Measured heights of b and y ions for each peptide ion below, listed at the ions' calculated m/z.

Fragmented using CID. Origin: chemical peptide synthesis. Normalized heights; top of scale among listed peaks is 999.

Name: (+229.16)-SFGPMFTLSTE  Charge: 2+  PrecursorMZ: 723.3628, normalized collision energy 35
249.108 128 y2
336.140 179 y3
449.224 128 y4
464.271 102 b2
550.272 154 y5
618.345 51 b4
697.340 154 y6
749.385 154 b5
828.381 26 y7
896.454 256 b6
982.455 51 y9
997.501 231 b7
1110.586 999 b8
1197.618 282 b9
1298.665 51 b10

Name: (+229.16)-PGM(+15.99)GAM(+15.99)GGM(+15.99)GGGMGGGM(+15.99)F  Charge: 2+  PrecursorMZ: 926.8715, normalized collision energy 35
313.122 73 y2
370.143 73 y3
384.244 49 b2
427.165 73 y4
484.186 390 y5
531.280 146 b3
588.301 49 b4
615.227 146 y6
659.338 268 b5
672.248 219 y7
729.269 195 y8
786.291 512 y9
806.374 560 b6
863.395 877 b7
990.348 97 y11
1047.369 366 y12
1067.452 634 b9
1124.474 171 b10
1181.495 317 b11
1194.405 195 y13
1238.516 195 b12
1265.442 24 y14
1322.463 97 y15
1369.557 999 b13
1426.578 292 b14
1469.499 24 y16
1483.600 244 b15
1540.621 146 b16

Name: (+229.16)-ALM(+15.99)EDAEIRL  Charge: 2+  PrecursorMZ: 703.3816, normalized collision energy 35
288.203 111 y2
401.287 777 y3
601.367 999 y5
637.834 444 b9^2
805.396 666 b5
1005.476 555 b7

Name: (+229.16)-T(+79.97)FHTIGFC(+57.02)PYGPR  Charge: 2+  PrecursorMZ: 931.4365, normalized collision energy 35
272.172 20 y2
329.193 70 y3
375.174 10 y6^2
411.184 260 b1
477.219 30 y8^2
483.736 10 b6^2
492.257 30 y4
557.270 50 b7^2
558.253 70 b2
584.284 40 y10^2
589.309 310 y5
637.286 60 b8^2
652.814 130 y11^2
685.812 90 b9^2
695.312 150 b3
726.348 50 y12^2
749.340 250 y6
767.344 100 b10^2
795.854 210 b11^2
796.359 180 b4
844.381 70 b12^2
896.408 280 y7
909.443 370 b5
953.430 999 y8
966.465 70 b6
1066.514 549 y9
1113.533 120 b7
1167.562 440 y10
1273.564 100 b8
1304.620 480 y11
1370.617 20 b9
1451.689 569 y12
1533.680 60 b10
1590.701 240 b11
1687.754 50 b12

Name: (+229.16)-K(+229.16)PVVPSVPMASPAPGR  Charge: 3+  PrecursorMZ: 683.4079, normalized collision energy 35
294.218 80 b1^2
329.193 30 y3
342.744 20 b2^2
392.278 190 b3^2
400.230 20 y4
441.812 749 b4^2
490.339 40 b5^2
491.761 30 y10^2
497.283 170 y5
533.855 210 b6^2
583.389 779 b7^2
584.315 230 y6
587.428 120 b1
631.915 40 b8^2
633.337 30 y13^2
655.352 220 y7
697.436 40 b9^2
731.398 20 y15^2
732.954 80 b10^2
776.470 70 b11^2
783.549 40 b3
786.393 90 y8
860.515 60 b13^2
882.618 260 b4
883.445 999 y9
909.042 10 b14^2
937.552 110 b15^2
979.670 10 b5
982.514 40 y10
1066.703 30 b6
1069.546 20 y11
1165.771 170 b7
1166.599 370 y12
1265.667 20 y13
1461.788 10 y15

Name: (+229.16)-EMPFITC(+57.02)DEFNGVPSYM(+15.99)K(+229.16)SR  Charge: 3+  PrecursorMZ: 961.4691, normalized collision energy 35
359.213 285 b1
490.253 571 b2
557.300 428 y7^2
635.345 143 y9^2
734.374 714 b4
766.444 143 y4
830.422 714 y12^2
847.459 999 b5
929.508 571 y5
948.506 285 b6
1018.474 143 y15^2
1108.537 143 b7
1113.592 999 y7
1197.077 571 y18^2
1223.564 714 b8
1262.597 285 y19^2
1352.606 285 b9
1354.644 285 b19^2
1769.808 143 b13

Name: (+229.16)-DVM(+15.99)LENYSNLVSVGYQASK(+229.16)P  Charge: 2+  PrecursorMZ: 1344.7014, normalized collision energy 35
444.266 26 b2
473.328 53 y2
560.361 105 y3
591.301 53 b3
631.398 79 y4
704.385 26 b4
759.456 79 y5
833.428 105 b5
922.520 79 y6
947.471 79 b6
979.541 789 y7
1049.555 26 y17^2
1078.609 184 y8
1110.534 158 b7
1165.641 762 y9
1197.566 105 b8
1264.710 289 y10
1287.170 999 b19^2
1311.609 184 b9
1377.794 105 y11
1424.693 210 b10
1491.837 79 y12
1523.761 473 b11
1578.869 158 y13
1610.793 79 b12
1709.862 79 b13
1741.932 105 y14
1855.975 158 y15
1929.947 26 b15
1985.018 53 y16

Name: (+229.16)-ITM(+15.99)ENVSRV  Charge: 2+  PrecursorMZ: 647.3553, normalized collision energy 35
343.254 500 b1
574.331 999 y5
588.816 999 b8^2
951.456 500 y8

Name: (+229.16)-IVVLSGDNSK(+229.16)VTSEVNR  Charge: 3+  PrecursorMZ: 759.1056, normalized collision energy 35
343.254 190 b1
388.230 95 y3
442.323 190 b2
517.273 95 y4
541.391 190 b3
604.305 48 y5
624.859 95 y9^2
654.475 190 b4
681.881 999 y10^2
705.353 95 y6
736.448 238 b10^2
739.394 380 y11^2
741.507 285 b5
785.982 95 b11^2
804.421 95 y7
811.421 143 y13^2
836.506 95 b12^2
867.963 190 y14^2
880.022 190 b13^2
913.556 333 b7
917.497 333 y15^2
944.543 238 b14^2
967.031 571 y16^2
994.077 95 b15^2
1051.099 238 b16^2
1362.754 333 y10

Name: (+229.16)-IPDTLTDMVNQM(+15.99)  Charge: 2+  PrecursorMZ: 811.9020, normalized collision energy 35
294.112 46 y2
343.254 256 b1
408.155 325 y3
507.223 70 y4
555.334 93 b3
638.264 116 y5
656.382 139 b4
753.291 139 y6
769.466 349 b5
854.338 186 y7
870.513 163 b6
967.422 46 y8
985.540 186 b7
1068.470 23 y9
1116.581 302 b8
1215.649 999 b9
1280.550 349 y11
1329.692 232 b10
1457.751 116 b11

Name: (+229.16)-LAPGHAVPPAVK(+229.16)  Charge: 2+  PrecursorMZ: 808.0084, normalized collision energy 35
343.254 80 b1
376.276 180 y1
414.291 220 b2
475.344 40 y2
486.795 10 b8^2
546.381 50 y3
568.366 30 b4
601.366 40 y10^2
620.374 10 b11^2
636.885 50 y11^2
643.434 70 y4
705.424 130 b5
740.487 999 y5
776.462 360 b6
839.555 110 y6
875.530 529 b7
910.592 110 y7
972.583 20 b8
1047.651 30 y8
1104.673 20 y9
1140.673 30 b10
1201.725 240 y10
1239.741 80 b11
1272.763 30 y11

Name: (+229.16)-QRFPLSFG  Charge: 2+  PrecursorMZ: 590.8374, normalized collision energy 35
223.108 180 y2
310.140 80 y3
358.229 210 b1
379.729 150 b4^2
412.227 20 y7^2
423.224 40 y4
436.271 450 b5^2
479.787 869 b6^2
514.330 320 b2
520.277 340 y5
553.321 999 b7^2
661.398 220 b3
667.345 160 y6
758.451 30 b4
823.446 220 y7
871.535 260 b5
958.567 280 b6

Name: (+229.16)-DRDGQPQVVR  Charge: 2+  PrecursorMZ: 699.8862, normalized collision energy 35
345.197 244 b1
373.256 44 y3
501.314 200 y4
513.762 67 b7^2
527.791 866 y9^2
563.296 111 b8^2
598.367 222 y5
612.830 155 b9^2
616.325 599 b3
673.347 200 b4
726.426 44 y6
783.447 999 y7
801.405 67 b5
898.474 422 y8
1026.517 44 b7
1054.575 89 y9
1125.585 22 b8
1224.653 333 b9

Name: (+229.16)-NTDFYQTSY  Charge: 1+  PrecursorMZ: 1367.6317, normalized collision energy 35
445.261 40 b2
560.288 759 b3
707.356 410 b4
870.419 609 b5
998.478 999 b6
1099.526 539 b7
1186.558 500 b8